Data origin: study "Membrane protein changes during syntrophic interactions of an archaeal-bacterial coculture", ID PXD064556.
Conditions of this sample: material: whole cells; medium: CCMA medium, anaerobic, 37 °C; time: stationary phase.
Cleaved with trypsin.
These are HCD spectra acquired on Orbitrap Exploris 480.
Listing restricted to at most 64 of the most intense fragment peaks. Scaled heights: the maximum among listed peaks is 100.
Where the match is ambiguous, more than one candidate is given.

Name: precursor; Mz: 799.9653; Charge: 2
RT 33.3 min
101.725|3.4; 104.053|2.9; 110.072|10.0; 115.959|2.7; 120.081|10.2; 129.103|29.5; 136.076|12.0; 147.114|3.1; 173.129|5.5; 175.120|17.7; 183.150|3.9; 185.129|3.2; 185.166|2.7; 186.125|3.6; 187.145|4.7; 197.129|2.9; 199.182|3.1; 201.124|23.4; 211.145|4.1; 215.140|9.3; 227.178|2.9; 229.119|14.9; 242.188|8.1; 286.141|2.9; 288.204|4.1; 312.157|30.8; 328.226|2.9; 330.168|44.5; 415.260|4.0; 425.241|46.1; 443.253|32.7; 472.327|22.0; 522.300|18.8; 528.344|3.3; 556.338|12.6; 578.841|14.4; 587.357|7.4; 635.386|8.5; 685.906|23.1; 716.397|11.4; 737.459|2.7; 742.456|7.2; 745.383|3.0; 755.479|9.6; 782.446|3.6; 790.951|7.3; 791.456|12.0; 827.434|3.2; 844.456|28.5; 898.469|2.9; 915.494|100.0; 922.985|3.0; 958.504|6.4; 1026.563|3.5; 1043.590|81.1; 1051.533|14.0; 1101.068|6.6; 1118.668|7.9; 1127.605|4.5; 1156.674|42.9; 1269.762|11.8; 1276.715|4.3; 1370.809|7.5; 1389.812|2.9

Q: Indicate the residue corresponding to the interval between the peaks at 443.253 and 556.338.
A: The gap comes to 113.085. The residue that fits is leucine or isoleucine (L/I), residue mass 113.084.

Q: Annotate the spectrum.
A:
m/z 175.12: y1 +R
m/z 288.20: y2 +L
m/z 472.33: y4 +AL
m/z 587.36: y5 +D
m/z 716.40: y6 +E
m/z 844.46: y7 +Q
m/z 915.49: y8 +A
m/z 1043.59: y9 +K
m/z 522.30: y9(2+)
m/z 1156.67: y10 +L
m/z 578.84: y10(2+)
m/z 1269.76: y11 +L
m/z 635.39: y11(2+)
m/z 1370.81: y12 +T
m/z 685.91: y12(2+)
m/z 742.46: y13(2+) +I
m/z 229.12: b2 +DI
m/z 330.17: b3 +T
m/z 443.25: b4 +L
m/z 556.34: b5 +L
m/z 1127.61: b10
m/z 827.43: y7-NH3
m/z 898.47: y8-NH3
m/z 1026.56: y9-NH3
m/z 312.16: b3-H2O
m/z 425.24: b4-H2O
m/z 737.46: b7-H2O
m/z 201.12: a2
m/z 415.26: a4
m/z 528.34: a5
m/z 790.95: prec-H2O(2+)
m/z 791.46: prec-NH3(2+)
m/z 185.13: internal AL
m/z 187.15: internal IT-CO
m/z 197.13: internal IT-H2O
m/z 199.18: internal LL-CO
m/z 215.14: internal IT
m/z 227.18: internal LL
m/z 242.19: internal LK
m/z 328.23: internal ITL

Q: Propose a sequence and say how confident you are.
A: DITLLKAQEDALLR
Confidence in the match: very strong, 99%
Runners-up: none found